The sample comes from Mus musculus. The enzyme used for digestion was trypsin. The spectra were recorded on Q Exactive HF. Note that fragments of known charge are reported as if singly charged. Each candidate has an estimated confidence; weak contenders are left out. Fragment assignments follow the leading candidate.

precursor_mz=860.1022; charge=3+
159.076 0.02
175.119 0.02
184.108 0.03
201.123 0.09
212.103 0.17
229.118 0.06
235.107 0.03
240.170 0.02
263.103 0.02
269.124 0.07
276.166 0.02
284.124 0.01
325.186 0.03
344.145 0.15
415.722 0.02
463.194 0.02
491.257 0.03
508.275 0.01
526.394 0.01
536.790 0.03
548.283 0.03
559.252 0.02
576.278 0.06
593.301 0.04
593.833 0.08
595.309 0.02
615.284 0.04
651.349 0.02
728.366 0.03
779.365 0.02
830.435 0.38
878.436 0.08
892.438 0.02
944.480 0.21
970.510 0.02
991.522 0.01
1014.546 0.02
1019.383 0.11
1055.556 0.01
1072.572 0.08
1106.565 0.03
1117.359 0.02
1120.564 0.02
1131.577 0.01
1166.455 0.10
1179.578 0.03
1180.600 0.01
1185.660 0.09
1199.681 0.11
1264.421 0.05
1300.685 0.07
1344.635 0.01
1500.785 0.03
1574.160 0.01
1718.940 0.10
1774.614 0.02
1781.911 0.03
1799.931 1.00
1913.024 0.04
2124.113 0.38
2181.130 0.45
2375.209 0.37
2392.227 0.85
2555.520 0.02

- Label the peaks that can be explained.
  175.119  y1
491.257  y4
830.435  y7
415.722  y7^2+
944.480  y8
1072.572  y9
536.790  y9^2+
1185.660  y10
1300.685  y11
1799.931  y16
1913.024  y17
2124.113  y19
2181.130  y20
2392.227  y22
284.124  b3
779.365  b8
1055.556  y9-NH3
1781.911  y16-H2O
2375.209  y22-NH3
159.076  a2
184.108  int PN-CO
201.123  int TV
212.103  int PN
229.118  int DI
269.124  int PNG
325.186  int PNL
593.301  int PNGPNL
615.284  int PMATVD

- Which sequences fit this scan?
  DAPNGPNLPMATVDIKNPEITTNR (confidence 0.99)